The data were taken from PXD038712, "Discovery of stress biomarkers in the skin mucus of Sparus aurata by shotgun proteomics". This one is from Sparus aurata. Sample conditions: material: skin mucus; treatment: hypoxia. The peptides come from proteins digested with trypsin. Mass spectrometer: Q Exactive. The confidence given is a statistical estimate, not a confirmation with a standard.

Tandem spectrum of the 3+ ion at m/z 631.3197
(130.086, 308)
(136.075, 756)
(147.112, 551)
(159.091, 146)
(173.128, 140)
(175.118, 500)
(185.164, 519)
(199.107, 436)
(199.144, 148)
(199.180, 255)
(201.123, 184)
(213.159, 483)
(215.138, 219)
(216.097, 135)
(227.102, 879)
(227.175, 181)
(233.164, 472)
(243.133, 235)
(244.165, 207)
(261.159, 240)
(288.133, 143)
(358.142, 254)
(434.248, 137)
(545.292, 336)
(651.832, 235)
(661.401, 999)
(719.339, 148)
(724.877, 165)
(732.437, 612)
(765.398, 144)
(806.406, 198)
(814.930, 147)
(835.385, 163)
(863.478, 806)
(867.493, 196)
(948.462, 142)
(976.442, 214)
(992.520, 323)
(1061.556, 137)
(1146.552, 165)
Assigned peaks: 147.11 (y1 +K), 976.44 (y8), 1146.55 (y10 +GI), 719.34 (y13++ +YGA), 213.16 (b2 +VL), 130.09 (y1-NH3), 185.16 (a2), 136.08 (imm. Y)
Sequences that fit: {"VLLEYGAGINTHSNEFK": "90%"}
Mods: none
Theoretical neutral mass: 1890.9476 Da
Bonds covered: 5 of 16
From protein: Ankyrin repeat and KH domain containing 1 (ANKHD1, A0A671UQ83)
Taxon: Sparus aurata
Precursor neutral mass: 1890.937 Da